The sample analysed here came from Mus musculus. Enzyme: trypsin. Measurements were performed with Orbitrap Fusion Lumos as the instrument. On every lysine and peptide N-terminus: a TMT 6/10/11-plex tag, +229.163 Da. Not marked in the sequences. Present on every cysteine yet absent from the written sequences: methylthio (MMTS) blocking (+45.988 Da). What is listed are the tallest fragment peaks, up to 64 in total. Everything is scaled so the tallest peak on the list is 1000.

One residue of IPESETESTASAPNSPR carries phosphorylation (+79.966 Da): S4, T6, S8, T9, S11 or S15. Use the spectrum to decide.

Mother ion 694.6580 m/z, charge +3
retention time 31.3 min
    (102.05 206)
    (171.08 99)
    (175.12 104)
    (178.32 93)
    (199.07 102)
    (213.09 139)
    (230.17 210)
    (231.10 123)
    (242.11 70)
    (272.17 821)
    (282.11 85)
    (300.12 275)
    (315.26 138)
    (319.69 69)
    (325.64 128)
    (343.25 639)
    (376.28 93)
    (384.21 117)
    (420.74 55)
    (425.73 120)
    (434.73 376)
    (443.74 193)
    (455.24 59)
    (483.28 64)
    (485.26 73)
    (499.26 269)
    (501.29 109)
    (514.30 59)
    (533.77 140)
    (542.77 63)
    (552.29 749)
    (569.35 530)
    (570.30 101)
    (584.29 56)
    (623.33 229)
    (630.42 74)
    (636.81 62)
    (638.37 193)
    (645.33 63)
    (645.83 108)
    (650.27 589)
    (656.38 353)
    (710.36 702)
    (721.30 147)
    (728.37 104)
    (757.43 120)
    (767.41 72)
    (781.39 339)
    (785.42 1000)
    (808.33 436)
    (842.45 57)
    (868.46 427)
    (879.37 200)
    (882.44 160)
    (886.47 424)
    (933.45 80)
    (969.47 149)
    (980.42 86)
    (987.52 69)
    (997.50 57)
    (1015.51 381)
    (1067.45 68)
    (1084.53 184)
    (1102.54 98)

Modified at S15: IPESETESTASAPNS(+79.97)PR. S15 fits y5 2+ at 325.64, y5 at 650.27 and y6 at 721.30; the alternative, S11, fails to. When tested against y5 at 650.27, y7 at 808.33 and y8 at 879.37, the placement at S15 holds and the placement at T9 does not. Supporting ion data: y5 at 650.27, y7 at 808.33 and y8 at 879.37. Fit: S15, not S8.

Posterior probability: 99%
Fragment annotation:
immonium E	102.05
y1	175.12
internal-ET-H2O	213.09
tag ion	230.17
internal-ET	231.10
y2	272.17
a1	315.26
y5 2+	325.64
b1	343.25
y4-H3PO4	455.24
y5-H3PO4	552.29
b3	569.35
y6-H3PO4	623.33
b4-H2O	638.37
y5	650.27
b4	656.38
y7-H3PO4	710.36
y6	721.30
a5	757.43
b5-H2O	767.41
y8-H3PO4	781.39
b5	785.42
y7	808.33
b6-H2O	868.46
y8	879.37
y9-H3PO4	882.44
b6	886.47
y10-H3PO4	969.47
y9	980.42
a7	987.52
b7-H2O	997.50
b7	1015.51
y10	1067.45
b8-H2O	1084.53
b8	1102.54